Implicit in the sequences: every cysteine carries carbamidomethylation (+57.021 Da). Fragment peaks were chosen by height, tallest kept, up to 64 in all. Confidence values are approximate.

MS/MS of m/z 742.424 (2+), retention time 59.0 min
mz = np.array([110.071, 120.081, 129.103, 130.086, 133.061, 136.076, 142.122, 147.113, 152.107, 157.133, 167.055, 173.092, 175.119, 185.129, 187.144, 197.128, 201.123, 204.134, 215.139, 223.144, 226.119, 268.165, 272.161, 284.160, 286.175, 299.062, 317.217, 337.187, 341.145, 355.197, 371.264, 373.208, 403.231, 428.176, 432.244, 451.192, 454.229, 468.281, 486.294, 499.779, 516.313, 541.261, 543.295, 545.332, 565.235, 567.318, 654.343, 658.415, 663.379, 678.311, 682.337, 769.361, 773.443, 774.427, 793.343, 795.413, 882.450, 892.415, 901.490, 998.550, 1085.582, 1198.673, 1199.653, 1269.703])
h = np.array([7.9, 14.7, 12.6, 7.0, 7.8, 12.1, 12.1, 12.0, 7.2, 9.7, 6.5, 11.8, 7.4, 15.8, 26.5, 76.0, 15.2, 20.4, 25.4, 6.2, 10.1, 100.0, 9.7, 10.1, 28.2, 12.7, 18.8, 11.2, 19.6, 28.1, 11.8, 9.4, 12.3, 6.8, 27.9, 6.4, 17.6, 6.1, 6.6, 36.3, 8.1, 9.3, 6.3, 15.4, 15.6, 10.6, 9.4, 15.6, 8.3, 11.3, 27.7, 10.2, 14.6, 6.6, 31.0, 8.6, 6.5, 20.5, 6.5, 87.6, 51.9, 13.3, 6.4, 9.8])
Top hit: LTALSPQDLIDLGK (low); LTALSPQDIIDLGK (low)
The sequence fits with Ile and with Leu.
Peak annotations for the first candidate:
y(1)+	147.113
y(2)+	204.134
y(3)+	317.217
y(4)+	432.244
y(5)+	545.332
y(6)+	658.415
y(7)+	773.443
y(8)+	901.490
y(9)+	998.550
y(9)++	499.779
y(10)+	1085.582
y(10)++	543.295
y(11)+	1198.673
y(12)+	1269.703
b(2)+	215.139
b(3)+	286.175
b(5)+	486.294
y(1)-H2O+	129.103
y(1)-NH3+	130.086
b(2)-H2O+	197.128
b(3)-H2O+	268.165
b(5)-H2O+	468.281
a(2)+	187.144
AL-CO internal	157.133
TA internal	173.092
AL internal	185.129
LS internal	201.123
PQ internal	226.119
ALS internal	272.161
PQD internal	341.145
TALS internal	373.208
SPQD internal	428.176
PQDL internal	454.229
PQDLID internal	682.337

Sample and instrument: Cleaved with trypsin. The measurements used Q Exactive as the mass spectrometer and HCD for fragmentation.